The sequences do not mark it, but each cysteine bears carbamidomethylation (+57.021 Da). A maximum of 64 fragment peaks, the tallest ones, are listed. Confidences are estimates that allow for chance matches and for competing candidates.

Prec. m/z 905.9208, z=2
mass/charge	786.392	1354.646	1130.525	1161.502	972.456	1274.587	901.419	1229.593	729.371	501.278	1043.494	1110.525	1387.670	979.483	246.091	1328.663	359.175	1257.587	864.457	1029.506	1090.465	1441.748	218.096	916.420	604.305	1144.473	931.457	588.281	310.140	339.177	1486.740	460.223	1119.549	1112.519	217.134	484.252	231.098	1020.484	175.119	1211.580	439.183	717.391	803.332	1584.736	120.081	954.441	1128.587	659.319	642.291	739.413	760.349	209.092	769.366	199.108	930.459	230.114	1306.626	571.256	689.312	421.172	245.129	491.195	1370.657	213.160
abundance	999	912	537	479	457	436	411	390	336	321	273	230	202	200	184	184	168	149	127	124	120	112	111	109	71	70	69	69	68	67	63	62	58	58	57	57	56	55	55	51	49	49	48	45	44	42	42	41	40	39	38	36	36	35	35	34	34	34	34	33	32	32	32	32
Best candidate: EPTEPFMDFINSEVR - confident, 99%
PTMs: none | Formula: C80H119N19O27S | Calculated monoisotopic mass: 1809.8244 Da | Error: +1.5 ppm | Share of listed intensity explained: 22% | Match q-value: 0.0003
Annotation: [(1354.65, "y11"), (1110.53, "y9"), (979.48, "y8"), (1257.59, "y10"), (864.46, "y7"), (604.31, "y5"), (310.14, "b3-H2O"), (175.12, "y1"), (439.18, "b4-H2O"), (717.39, "y6"), (1584.74, "y13"), (120.08, "immonium F"), (209.09, "b2-H2O"), (199.11, "a2"), (491.20, "int(PFMD)")]

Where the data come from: Proteins were digested with trypsin. Instrument for these spectra: Orbitrap Exploris 480.